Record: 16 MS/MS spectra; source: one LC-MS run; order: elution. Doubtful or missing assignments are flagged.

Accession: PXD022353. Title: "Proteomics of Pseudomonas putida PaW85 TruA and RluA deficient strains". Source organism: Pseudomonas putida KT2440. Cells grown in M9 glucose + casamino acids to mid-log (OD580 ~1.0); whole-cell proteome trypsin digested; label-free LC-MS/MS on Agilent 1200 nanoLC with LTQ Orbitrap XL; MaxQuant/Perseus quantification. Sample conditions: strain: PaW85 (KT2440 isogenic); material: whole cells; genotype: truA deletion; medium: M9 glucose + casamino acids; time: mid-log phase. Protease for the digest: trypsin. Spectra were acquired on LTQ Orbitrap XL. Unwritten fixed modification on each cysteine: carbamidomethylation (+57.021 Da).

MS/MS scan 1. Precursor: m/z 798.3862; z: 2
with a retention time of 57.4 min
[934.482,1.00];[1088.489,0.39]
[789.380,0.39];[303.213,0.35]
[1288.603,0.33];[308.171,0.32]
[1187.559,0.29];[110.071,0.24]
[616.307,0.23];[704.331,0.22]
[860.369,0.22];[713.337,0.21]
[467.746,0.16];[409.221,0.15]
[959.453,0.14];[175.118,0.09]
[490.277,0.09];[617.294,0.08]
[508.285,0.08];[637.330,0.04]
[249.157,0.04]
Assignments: Imm-H at 110.071; y1 at 175.118; b3 at 308.171; b4 at 409.221; b5-H2O at 490.277; b5 at 508.285; y5 at 616.307; b6 at 637.330; y12-H2O^2 at 704.331; y12^2 at 713.337; p-H2O^2 at 789.380; y7 at 860.369; y8 at 959.453; y9 at 1088.489; y10 at 1187.559; y11 at 1288.603
Interpretation: IGHTVEVQ[Deamidated]DTPENR
P(correct): 0.55
Not ruled out: IGHTVEVQDTPEN[Deamidated]R (0.40)
Localization is not certain.

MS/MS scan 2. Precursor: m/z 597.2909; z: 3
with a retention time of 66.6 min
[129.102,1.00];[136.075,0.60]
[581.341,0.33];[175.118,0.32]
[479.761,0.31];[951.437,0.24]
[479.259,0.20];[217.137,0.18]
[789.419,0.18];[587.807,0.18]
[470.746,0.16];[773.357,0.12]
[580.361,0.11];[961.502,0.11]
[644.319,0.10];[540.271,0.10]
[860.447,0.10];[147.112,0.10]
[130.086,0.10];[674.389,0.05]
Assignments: y1-H2O at 129.102; y1-NH3 at 130.086; Imm-Y at 136.075; y1 at 147.112; y11^2 at 644.319; y6 at 674.389; y7 at 789.419; y8 at 860.447; y9 at 961.502
Interpretation: QGNTTYYTADGNSLRK picked at isotope +1
P(correct): 0.90
Not ruled out: nothing close
PTMs: none; Cleavages seen: 6 of 15

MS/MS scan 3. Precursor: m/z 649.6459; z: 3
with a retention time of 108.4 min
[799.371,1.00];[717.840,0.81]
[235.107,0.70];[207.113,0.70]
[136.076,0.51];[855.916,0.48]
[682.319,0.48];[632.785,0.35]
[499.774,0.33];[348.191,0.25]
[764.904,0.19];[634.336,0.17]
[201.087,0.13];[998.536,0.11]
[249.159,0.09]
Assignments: Imm-Y at 136.076; a2 at 207.113; b2 at 235.107; b3 at 348.191; y11^2 at 632.785; y12^2 at 682.319; y13^2 at 717.840; y14^2 at 799.371; y15^2 at 855.916
Interpretation: AYLYAVAQACDRGETTR picked at isotope +2
P(correct): 0.90
Not ruled out: nothing close
PTMs: only the fixed ones; Cleavages seen: 5 of 16

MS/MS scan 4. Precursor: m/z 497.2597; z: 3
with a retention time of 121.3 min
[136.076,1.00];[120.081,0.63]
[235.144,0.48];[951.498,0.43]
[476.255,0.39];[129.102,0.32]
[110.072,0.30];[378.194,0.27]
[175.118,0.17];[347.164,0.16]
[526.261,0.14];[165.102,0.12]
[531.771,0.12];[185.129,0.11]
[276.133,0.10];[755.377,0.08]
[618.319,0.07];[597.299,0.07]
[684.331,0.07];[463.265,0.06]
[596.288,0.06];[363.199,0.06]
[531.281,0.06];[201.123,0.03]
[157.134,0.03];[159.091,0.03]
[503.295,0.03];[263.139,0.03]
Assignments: Imm-H at 110.072; Imm-F at 120.081; Imm-Y at 136.076; int. LA-CO at 157.134; y1 at 175.118; int. LA at 185.129; a2 at 235.144; b2 at 263.139; int. FQ at 276.133; y7^2 at 378.194; y9^2 at 476.255; y5 at 503.295; y10-H2O^2 at 531.281; y10-NH3^2 at 531.771; y6 at 618.319; y7 at 755.377; y9 at 951.498
Interpretation: VYFQPVHDLASGR picked at isotope +1
P(correct): 0.98
Not ruled out: nothing close
PTMs: none; Cleavages seen: 6 of 12

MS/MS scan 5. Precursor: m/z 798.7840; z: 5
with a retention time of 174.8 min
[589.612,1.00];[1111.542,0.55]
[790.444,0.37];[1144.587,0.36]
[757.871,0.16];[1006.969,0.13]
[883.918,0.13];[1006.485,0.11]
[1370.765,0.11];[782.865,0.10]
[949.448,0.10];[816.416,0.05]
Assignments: b16^3 at 589.612; b14^2 at 757.871; y12^2 at 782.865; b16^2 at 883.918; y15^2 at 949.448; y16^2 at 1006.485; y18^2 at 1111.542
Interpretation: RGVRPDMVTDQTSAHDPLNGYLPAGWTWEQYRDR picked at isotope +2
P(correct): 0.50
Not ruled out: RGVRPDMVTDQTSAHDPLN[Deamidated]GYLPAGWTWEQYRDR picked at isotope +1 (0.05)
The extra dalton could be deamidation or an isotope peak.

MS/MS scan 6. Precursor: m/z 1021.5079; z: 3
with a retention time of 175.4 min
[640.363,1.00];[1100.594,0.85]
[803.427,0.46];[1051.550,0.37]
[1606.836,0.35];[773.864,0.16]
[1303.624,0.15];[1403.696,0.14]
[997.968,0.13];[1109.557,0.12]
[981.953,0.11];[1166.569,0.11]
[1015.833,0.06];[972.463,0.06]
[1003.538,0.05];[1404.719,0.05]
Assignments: y6 at 640.363; b15^2 at 773.864; y7 at 803.427; b19^2 at 981.953; y9 at 1003.538; p-NH3^3 at 1015.833; y10 at 1100.594; y20^2 at 1109.557; y13 at 1403.696
Interpretation: FPN[Deamidated]GNAAATPFVDKDITSDPSIYPPAEVK
P(correct): 0.50
Not ruled out: FPNGNAAATPFVDKDITSDPSIYPPAEVK picked at isotope +1 (0.20); FPNGN[Deamidated]AAATPFVDKDITSDPSIYPPAEVK (0.10)

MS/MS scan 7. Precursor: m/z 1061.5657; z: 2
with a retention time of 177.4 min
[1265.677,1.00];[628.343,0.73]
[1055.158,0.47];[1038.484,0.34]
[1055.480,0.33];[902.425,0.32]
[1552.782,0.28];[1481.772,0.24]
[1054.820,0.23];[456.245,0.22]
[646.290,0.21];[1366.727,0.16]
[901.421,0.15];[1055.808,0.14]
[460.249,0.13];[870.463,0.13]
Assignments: b4 at 456.245; y4 at 460.249; y6 at 628.343; y8 at 870.463; y12 at 1265.677; y13 at 1366.727; y14 at 1481.772; y15 at 1552.782
Interpretation: IDLNLADTPQAVELPAPSTR picked at isotope +1
P(correct): 0.90
Not ruled out: nothing close
PTMs: none; Cleavages seen: 8 of 19

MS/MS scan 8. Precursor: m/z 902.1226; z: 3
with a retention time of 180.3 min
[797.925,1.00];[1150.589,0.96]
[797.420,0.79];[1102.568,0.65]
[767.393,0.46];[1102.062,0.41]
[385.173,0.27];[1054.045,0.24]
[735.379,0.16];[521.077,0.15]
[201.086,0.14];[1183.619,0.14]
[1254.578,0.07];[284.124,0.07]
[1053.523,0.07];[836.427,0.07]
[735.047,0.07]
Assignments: b2 at 201.086; b3-H2O at 284.124; b4-H2O at 385.173; y7 at 836.427; b10 at 1053.523; y19^2 at 1102.062; y19^2 13C at 1102.568; y20^2 at 1150.589; y10 at 1183.619
Interpretation: AETTPPPVYPESHLSFLANVYNQK picked at isotope +2
P(correct): 0.90
Not ruled out: nothing close
PTMs: none; Cleavages seen: 6 of 23

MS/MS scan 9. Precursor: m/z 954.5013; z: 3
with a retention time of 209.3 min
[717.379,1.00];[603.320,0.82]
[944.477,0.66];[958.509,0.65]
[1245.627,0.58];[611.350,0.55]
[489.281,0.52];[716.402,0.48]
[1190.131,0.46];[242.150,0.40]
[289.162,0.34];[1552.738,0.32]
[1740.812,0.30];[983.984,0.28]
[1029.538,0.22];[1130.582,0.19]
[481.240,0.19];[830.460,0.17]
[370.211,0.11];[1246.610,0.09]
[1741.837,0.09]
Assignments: b3 at 242.150; y2 at 289.162; b4 at 370.211; b6-NH3 at 481.240; y4 at 489.281; y5 at 603.320; b7 at 611.350; y6 at 716.402; y8 at 958.509; y9 at 1029.538; y10 at 1130.582; y11 at 1245.627; y14 at 1552.738; y16 at 1740.812
Interpretation: GALQAGLPILSVSTGSYDTANQLNSLNR picked at isotope +1
P(correct): 0.90
Not ruled out: nothing close
PTMs: none; Cleavages seen: 13 of 27

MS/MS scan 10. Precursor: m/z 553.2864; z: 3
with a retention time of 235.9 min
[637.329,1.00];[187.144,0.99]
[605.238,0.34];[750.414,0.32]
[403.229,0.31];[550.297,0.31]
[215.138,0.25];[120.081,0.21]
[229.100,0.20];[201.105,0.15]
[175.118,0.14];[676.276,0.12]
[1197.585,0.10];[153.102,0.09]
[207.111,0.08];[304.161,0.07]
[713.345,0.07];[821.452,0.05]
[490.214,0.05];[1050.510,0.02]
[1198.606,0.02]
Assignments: no ion series assigned
Interpretation: none found

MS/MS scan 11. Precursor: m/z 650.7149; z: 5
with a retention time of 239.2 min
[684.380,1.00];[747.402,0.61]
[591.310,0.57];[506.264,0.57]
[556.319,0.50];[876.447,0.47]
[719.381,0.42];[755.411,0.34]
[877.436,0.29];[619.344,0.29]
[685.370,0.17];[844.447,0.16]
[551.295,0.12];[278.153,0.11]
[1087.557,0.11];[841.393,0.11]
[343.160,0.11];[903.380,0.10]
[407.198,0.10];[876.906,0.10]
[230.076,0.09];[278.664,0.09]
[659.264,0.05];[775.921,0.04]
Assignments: b2 at 230.076; y2 at 278.153; y3 at 407.198; y4 at 506.264; y5 at 619.344; b6 at 659.264; y6 at 747.402; b15^2 at 841.393; y7 at 876.447; b16^2 at 876.906; b8 at 903.380; y10-H2O at 1087.557
Interpretation: NDEKGDPFINESHVVAFGWGTAEQLVEMK picked at isotope +2
P(correct): 0.90
Not ruled out: nothing close
PTMs: none; Cleavages seen: 11 of 28

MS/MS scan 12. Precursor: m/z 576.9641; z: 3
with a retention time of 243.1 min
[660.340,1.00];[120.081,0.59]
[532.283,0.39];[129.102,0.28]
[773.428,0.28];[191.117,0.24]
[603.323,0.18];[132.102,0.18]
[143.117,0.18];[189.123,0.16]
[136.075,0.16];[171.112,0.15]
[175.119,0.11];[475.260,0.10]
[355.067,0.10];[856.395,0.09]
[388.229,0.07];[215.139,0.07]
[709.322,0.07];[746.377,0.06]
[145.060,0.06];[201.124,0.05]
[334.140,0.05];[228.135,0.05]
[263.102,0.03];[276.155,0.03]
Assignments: Imm-F at 120.081; int. IG-CO at 143.117; int. GS at 145.060; int. IG at 171.112; y1 at 175.119; a2 at 191.117; int. FD at 263.102; b3 at 334.140; y4 at 388.229; y5 at 475.260; y6 at 532.283; y7 at 603.323; y8 at 660.340; b6 at 709.322; y15-H2O^2 at 746.377; y9 at 773.428; b7 at 856.395
Interpretation: AFDFDLFVIGAGSGGVR picked at isotope +1
P(correct): 0.99
Not ruled out: nothing close
PTMs: none; Cleavages seen: 10 of 16

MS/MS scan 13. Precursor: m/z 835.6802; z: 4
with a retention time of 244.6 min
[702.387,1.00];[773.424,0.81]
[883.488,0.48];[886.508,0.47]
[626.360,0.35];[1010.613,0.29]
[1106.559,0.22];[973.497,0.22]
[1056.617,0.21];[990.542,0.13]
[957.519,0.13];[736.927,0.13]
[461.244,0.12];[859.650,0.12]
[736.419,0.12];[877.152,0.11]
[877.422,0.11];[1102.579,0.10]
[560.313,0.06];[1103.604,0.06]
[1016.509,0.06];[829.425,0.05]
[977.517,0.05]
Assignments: y7 at 702.387; y8 at 773.424; y9 at 886.508; b10 at 990.542; y11 at 1056.617
Interpretation: VIGGLFFAGQIN[Deamidated]GTTGYEEAGAQGLLAGTNAALR picked at isotope +1
P(correct): 0.55
Not ruled out: nothing close

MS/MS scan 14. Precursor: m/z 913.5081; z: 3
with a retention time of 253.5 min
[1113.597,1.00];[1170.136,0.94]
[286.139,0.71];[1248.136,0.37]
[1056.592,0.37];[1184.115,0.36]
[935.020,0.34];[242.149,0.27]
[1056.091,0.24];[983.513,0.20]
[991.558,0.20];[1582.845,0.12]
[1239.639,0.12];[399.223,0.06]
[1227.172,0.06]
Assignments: b3 at 286.139; b4 at 399.223; y16^2 at 935.020; y17^2 at 991.558; y18^2 at 1056.091; y18^2 13C at 1056.592; y19^2 at 1113.597; y20^2 at 1170.136
Interpretation: VGEILDELCQGTLRPVLLNTILDR picked at isotope +1
P(correct): 0.90
Not ruled out: nothing close
PTMs: only the fixed ones; Cleavages seen: 6 of 23

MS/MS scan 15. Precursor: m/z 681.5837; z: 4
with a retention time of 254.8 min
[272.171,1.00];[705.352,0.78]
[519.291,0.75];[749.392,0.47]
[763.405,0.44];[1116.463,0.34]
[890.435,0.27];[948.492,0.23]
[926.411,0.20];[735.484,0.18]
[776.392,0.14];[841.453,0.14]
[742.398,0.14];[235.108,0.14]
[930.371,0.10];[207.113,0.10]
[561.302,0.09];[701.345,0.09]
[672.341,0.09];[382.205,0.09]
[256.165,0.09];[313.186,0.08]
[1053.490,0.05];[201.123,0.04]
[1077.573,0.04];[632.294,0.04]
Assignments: int. ALA at 256.165; y5 at 519.291; y7 at 705.352; y8 at 776.392; y9 at 890.435; b8 at 930.371; y10 at 1053.490; b9 at 1116.463
Interpretation: LHDMFNGDWLLALAAYNAGEGTVSR picked at isotope +2
P(correct): 0.90
Not ruled out: nothing close
PTMs: none; Cleavages seen: 7 of 24

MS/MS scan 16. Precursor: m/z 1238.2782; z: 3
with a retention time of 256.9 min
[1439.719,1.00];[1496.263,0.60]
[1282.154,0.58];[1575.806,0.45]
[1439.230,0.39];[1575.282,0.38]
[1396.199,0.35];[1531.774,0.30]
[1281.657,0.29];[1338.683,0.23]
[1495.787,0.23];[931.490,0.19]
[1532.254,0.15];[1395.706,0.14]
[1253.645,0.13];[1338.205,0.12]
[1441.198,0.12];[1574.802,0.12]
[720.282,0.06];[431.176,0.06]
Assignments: b4 at 431.176; b7 at 720.282; y16^2 at 931.490; y22^2 at 1253.645; y23^2 at 1282.154; y24^2 at 1338.683; y25^2 at 1396.199; y26^2 at 1439.719; y27^2 at 1496.263; y28^2 at 1531.774; y29^2 at 1575.282
Interpretation: LDSDMSALSDLGSSTQQLWCGKDTN[Deamidated]IELLTAALR picked at isotope +2
P(correct): 0.55
Not ruled out: LDSDMSALSDLGSSTQQLWCGKDTNIELLTAALR picked at isotope +3 (0.25)
The extra dalton could be deamidation or an isotope peak.